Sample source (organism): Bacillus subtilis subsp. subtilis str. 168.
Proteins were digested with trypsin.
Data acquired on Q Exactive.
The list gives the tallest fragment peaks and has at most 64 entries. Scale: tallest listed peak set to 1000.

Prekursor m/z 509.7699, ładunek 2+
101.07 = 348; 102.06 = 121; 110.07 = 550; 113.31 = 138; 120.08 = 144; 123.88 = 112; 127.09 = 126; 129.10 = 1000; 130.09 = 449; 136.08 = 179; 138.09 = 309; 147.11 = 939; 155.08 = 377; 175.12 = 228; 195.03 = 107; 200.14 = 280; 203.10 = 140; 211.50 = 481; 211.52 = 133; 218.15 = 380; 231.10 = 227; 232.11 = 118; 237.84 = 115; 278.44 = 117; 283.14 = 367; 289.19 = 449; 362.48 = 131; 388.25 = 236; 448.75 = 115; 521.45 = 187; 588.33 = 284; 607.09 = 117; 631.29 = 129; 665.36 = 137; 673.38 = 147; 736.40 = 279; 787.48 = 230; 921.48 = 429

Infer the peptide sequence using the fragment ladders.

Precursor neutral mass is 1017.525 Da (m/z 509.7699, charge state 2+).

y ions read from the C-terminal end; the starting point is water plus a proton (19.018):
y1 147.11: +128.09 = K
y2 218.15: +71.04 = A
y3 289.19: +71.04 = A
y4 388.25: +99.06 = V
y6 665.36: +277.11 = a gap that could be N + Y
y7 736.40: +71.04 = A
y9 921.48: +185.08 = a gap that could be A + N, or G + Q
From the final y ion to the full peptide (MH+): 97.05 = P

b series, read from the N-terminus, beginning at a proton (1.007):
b2 155.08: +154.07 = a gap that could be G + P
b3 283.14: +128.06 = Q
b ion 631.29: +348.15 = a stretch that the mass alone does not identify

b 155.08 plus y 921.48 differs from the neutral mass plus two protons by 57.02 = G

Putting the steps together: PGQA[277.11]VAAK. This is not a full sequence.

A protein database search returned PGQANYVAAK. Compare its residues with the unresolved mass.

277.11 = NY (calculated 277.106)
Its calculated mass is 1017.524 Da, and the precursor gives 1017.525.

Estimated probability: 99%
Identified fragments:
129.10	y1-H2O
147.11	y1
130.09	y1-NH3
289.19	y3
921.48	y9
218.15	y2
155.08	b2
283.14	b3
101.07	Imm-Q
200.14	y2-H2O
736.40	y7
388.25	y4
136.08	Imm-Y
665.36	y6
631.29	b6
127.09	a2